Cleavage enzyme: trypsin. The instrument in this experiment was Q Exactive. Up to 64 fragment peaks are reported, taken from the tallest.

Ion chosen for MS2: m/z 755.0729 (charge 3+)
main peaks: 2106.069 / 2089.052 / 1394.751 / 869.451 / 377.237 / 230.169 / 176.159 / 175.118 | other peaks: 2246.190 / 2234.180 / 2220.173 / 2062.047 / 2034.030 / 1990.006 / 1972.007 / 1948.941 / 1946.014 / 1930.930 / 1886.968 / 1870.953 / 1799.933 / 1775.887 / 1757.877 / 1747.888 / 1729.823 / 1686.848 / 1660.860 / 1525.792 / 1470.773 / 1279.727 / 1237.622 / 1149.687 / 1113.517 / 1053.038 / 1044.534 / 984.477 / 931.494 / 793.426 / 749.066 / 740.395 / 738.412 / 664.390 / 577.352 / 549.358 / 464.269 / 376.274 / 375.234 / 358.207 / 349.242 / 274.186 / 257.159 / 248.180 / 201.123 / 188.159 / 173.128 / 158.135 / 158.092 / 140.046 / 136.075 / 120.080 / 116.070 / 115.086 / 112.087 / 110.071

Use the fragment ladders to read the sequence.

Precursor m/z = 755.0729, charge = 3+, neutral mass = 2262.197 Da.

y series | from C-terminus | start H2O + H+ (19.018):
y1 175.118: +156.100 = R
y2 274.186: +99.068 = V
y3 375.234: +101.048 = T
y ion 738.412: +363.178 = a gap that this step does not resolve
y ion 869.451: +131.039 = M
y ion 984.477: +115.026 = D
y ion 1113.517: +129.040 = E
y ion 1470.773: +357.256 = K(+229.16)
y ion 1686.848: +216.075 = perhaps D + T, or E + S (order unknown)
y ion 1799.933: +113.085 = L/I
y ion 1886.968: +87.035 = S
MH+ minus the last y ion: 376.24 = F with the terminal +229.16

b series read N-terminus first; origin at a proton (1.007):
b1 377.237: +376.230 = F with the terminal +229.16
b2 464.269: +87.032 = S
b3 577.352: +113.083 = L/I
b4 664.390: +87.038 = S
b5 793.426: +129.036 = E
b7 1279.727: +486.301 = perhaps E + K(+229.16) (order unknown)
b8 1394.751: +115.024 = D
b9 1525.792: +131.041 = M
b11 1775.887: +250.095 = perhaps S + Y (order unknown)
b13 1990.006: +214.119 = perhaps L/I + T (order unknown)
Going from the last b ion to the whole peptide (MH+ minus water): 255.19 = perhaps R + V (order unknown)

Joining the ladders at b 1775.887 and y 375.234: 113.09 = L/I

From these steps alone: [TMT6plex]-FSLSEK[TMT6plex]EDM[250.095 Da]LTVR. L is written for L/I.

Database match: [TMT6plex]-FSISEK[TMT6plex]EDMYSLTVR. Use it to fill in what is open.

250.095: YS, 250.095 by calculation
Total: 2262.197 Da calculated, 2262.197 Da from the precursor.

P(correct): 99%
Annotated peaks:
175.118: y1+
274.186: y2+
375.234: y3+
738.412: y6+
869.451: y7+
984.477: y8+
1113.517: y9+
1470.773: y10+
1686.848: y12+
1799.933: y13+
1886.968: y14+
377.237: b1+
464.269: b2+
577.352: b3+
664.390: b4+
793.426: b5+
1279.727: b7+
1394.751: b8+
1525.792: b9+
1775.887: b11+
1990.006: b13+
158.092: y1-NH3+
257.159: y2-NH3+
358.207: y3-NH3+
1757.877: b11-H2O+
1870.953: b12-H2O+
1972.007: b13-H2O+
349.242: a1+
549.358: a3+
1747.888: a11+
749.066: precursor-H2O+++
173.128: int(SI-CO)
201.123: int(SI)
112.087: immonium R-NH3
120.080: immonium F
136.075: immonium Y
230.169: whole tag